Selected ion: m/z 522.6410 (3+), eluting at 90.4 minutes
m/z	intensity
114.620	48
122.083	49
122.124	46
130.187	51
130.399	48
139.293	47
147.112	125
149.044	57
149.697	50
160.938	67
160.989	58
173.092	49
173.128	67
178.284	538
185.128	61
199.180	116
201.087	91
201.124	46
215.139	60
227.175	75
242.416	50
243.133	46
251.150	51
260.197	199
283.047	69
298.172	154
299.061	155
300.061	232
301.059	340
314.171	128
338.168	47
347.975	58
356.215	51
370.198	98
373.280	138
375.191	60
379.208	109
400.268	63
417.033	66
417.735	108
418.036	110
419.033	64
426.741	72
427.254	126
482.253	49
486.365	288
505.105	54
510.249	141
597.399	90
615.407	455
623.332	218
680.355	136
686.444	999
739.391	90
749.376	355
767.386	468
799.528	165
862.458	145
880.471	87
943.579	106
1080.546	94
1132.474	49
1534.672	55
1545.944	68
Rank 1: GALHMIGSLAEILLK (prob. 99%)
Modified residues: none | Formula: C71H124N18O19S | Share of listed intensity explained: 66% | Bond coverage: 11 of 14 | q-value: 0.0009 | Protein match: Importin-7 (IPO7, O95373) | Precursor neutral mass: 1564.901 Da | Termini: one end was not made by the enzyme
Peak labels: y6 = 686.444, b8 = 767.386, y5 = 615.407, b8-H2O = 749.376, y4 = 486.365, b6 = 623.332, y2 = 260.197, y7 = 799.528, b9-H2O = 862.458, b5 = 510.249, y3 = 373.280, b7 = 680.355, internal LAE = 314.171, internal LAEI = 427.254, y1 = 147.112, internal IL-CO = 199.180, b4 = 379.208, y9 = 943.579, b11 = 1080.546, internal AE = 201.087, a8 = 739.391, y5-H2O = 597.399, b9 = 880.471, internal IL = 227.175, internal SL-CO = 173.128, y7 2+ = 400.268, internal AL = 185.128, b8-H2O 2+ = 375.191, internal EI-CO = 215.139, internal LH = 251.150, internal EIL = 356.215, a5 = 482.253, internal AE-CO = 173.092, internal SL = 201.124, internal EI = 243.133

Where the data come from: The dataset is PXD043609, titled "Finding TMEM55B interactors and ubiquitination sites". Species: Homo sapiens. Sample conditions: strain: U2OS; material: cells; genotype: overexpression of TMEM55B-GFP; extract: GFP immunoprecipitation, gel bands. Digestion: trypsin. The spectra come from Orbitrap Fusion Lumos, and fragmentation was by HCD.